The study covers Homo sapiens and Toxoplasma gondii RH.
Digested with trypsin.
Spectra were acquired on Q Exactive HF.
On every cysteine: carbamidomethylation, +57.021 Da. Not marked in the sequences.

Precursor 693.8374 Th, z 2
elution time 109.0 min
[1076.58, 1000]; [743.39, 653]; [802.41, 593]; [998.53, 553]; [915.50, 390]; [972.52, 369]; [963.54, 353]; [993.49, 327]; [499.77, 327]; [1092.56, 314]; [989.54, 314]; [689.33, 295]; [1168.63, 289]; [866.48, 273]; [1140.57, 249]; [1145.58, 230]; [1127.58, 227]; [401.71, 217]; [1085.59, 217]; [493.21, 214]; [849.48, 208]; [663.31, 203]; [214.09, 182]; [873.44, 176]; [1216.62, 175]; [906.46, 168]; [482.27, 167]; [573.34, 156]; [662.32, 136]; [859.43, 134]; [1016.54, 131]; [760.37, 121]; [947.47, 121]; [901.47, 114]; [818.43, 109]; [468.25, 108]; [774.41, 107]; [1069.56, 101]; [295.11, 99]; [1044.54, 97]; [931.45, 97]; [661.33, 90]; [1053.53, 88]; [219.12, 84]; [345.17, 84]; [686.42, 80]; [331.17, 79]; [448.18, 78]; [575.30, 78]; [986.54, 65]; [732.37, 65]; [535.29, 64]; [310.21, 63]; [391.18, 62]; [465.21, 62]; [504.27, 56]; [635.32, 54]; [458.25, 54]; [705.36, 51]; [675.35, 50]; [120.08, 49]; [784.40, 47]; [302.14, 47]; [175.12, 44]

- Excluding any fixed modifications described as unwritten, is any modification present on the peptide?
  Yes, this peptide has oxidation on M2.

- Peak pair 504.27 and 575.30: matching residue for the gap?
  The difference is 71.03, which corresponds to alanine (A), residue mass 71.04.

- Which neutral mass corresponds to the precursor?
  Mass (neutral) 1385.660 Da, computed as (m/z − 1.00728) × 2.

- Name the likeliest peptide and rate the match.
  FM[Oxidation]VSYPAALDEK
Match confidence: 0.99

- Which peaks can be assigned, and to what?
  * 120.08 = imm F
* 295.11 = b2
* 391.18 = y3
* 504.27 = y4
* 575.30 = y5
* 743.39 = y7
* 906.46 = y8
* 993.49 = y9
* 1092.56 = y10

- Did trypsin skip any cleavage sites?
  Zero.

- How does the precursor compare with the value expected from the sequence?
  The deviation from the calculated m/z of 693.8341 is +4.7 ppm.

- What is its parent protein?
  DnaJ protein, putative (BN1205_076080, B6KB69, Toxoplasma gondii), residues 364 to 375.

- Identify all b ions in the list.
  b2.